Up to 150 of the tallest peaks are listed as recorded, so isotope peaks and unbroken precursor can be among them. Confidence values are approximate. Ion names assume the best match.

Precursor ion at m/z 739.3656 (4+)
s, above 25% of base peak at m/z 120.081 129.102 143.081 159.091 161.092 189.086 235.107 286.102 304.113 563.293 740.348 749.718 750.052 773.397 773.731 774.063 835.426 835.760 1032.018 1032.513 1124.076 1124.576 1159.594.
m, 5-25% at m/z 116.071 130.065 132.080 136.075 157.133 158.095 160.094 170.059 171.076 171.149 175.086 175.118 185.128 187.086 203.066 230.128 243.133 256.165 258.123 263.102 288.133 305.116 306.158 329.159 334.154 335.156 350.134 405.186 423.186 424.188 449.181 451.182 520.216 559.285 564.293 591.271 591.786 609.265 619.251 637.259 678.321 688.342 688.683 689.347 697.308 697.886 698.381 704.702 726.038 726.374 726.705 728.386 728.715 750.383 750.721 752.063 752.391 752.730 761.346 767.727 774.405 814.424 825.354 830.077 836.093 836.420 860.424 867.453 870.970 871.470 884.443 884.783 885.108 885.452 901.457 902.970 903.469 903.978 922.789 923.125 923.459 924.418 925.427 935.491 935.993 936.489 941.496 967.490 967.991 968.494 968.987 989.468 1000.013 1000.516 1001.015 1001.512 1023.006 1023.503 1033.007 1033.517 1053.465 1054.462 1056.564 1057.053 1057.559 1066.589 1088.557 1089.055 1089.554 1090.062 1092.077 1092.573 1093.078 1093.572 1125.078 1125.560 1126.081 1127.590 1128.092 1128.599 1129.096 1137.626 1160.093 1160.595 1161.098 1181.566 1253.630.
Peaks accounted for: y1 +R 175.118, y4 +TWT 563.293, y5 +D 678.321, y6 +M[Oxidation] 825.354, y7 +V 924.418, y8 +E 1053.465, y9 +K 1181.566, y11++ +PV 689.347, y14++ +SRL 867.453, y15++ +A 902.970, y16++ +E 967.490, y17++ +E 1032.018, y17+++ 688.342, y18++ +L 1088.557, y18+++ 726.038, y19++ +A 1124.076, y19+++ 749.718, y20++ +A 1159.594, y20+++ 773.397, y21+++ +W 835.426, y22+++ +F 884.443, y23+++ +D 922.789, b2 +TS 189.086, b3 +D 304.113, b4 +F 451.182, b5 +W 637.259, y1-NH3 158.095, y7-CH4SO 860.424, y8-CH4SO 989.468, y15-CH4SO++ 870.970, y16-CH4SO++ 935.491, y17-CH4SO++ 1000.013, y17-H2O++ 1023.006, y19-CH4SO++ 1092.077, y20-CH4SO++ 1127.590, b2-H2O 171.076, b3-H2O 286.102, b5-H2O 619.251, a2 161.092, a4 423.186, a5 609.265, int(AA) 143.081, int(AL-CO) 157.133, int(AL) 185.128, int(SD) 203.066, int(WA-CO) 230.128, int(DF-CO) 235.107, int(LE) 243.133, int(AAL) 256.165, int(WA) 258.123, int(DF) 263.102, int(TW) 288.133, int(FW-CO) 306.158, int(WAA) 329.159, int(FW) 334.154, int(SDF) 350.134, int(DFW) 449.181, int(DFWA) 520.216, immonium F 120.081, immonium W 159.091, immonium W isotope 160.094, b3 isotope 305.116, int(FW) isotope 335.156, a4 isotope 424.188, y4 isotope 564.293, y18+++ isotope 726.374, y18+++ 2nd isotope 726.705, y19+++ isotope 750.052, y19+++ 2nd isotope 750.383, y19+++ 3rd isotope 750.721, y20+++ isotope 773.731, y20+++ 2nd isotope 774.063, y21+++ isotope 835.760, y21+++ 2nd isotope 836.093, y21+++ 3rd isotope 836.420, y15-CH4SO++ isotope 871.470, y22+++ isotope 884.783, y15++ isotope 903.469, y15++ 2nd isotope 903.978, y23+++ isotope 923.125, y23+++ 2nd isotope 923.459, y7 isotope 925.427, y16-CH4SO++ isotope 935.993, y16-CH4SO++ 2nd isotope 936.489, y16++ isotope 967.991, y16++ 2nd isotope 968.494, y16++ 3rd isotope 968.987, y17-CH4SO++ isotope 1000.516, y17-CH4SO++ 2nd isotope 1001.015, y17-CH4SO++ 3rd isotope 1001.512, y17-H2O++ isotope 1023.503, y17++ isotope 1032.513, y17++ 2nd isotope 1033.007, y17++ 3rd isotope 1033.517, y8 isotope 1054.462, y18++ isotope 1089.055, y18++ 2nd isotope 1089.554, y18++ 3rd isotope 1090.062, y19-CH4SO++ isotope 1092.573, y19-CH4SO++ 2nd isotope 1093.078, y19-CH4SO++ 3rd isotope 1093.572, y19++ isotope 1124.576, y19++ 2nd isotope 1125.078, y20-CH4SO++ isotope 1128.092, y20-CH4SO++ 2nd isotope 1128.599, y20-CH4SO++ 3rd isotope 1129.096, y20++ isotope 1160.093, y20++ 2nd isotope 1160.595, y20++ 3rd isotope 1161.098
First choice: TSDFWAALEEASRLPVKEVM[Oxidation]DTWTR - 0.99
Chemical formula: C131H200N34O42S
Monoisotopic mass: 2953.4280 Da
Backbone bonds with an ion: 18 of 24
Taxon: Homo sapiens
Precursor neutral mass: 2953.433 Da
Residues the ladder does not order: T1-S2, S12-L14, P15-V16, T22-T24

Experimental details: The sample originates from Homo sapiens. The sample: material: urine; clinical group: healthy; extract: protein fraction (ultrafiltration retentate, digested); fraction: fraction 7-9; method: LC-MS/MS, Q Exactive. Precursors were fragmented using HCD.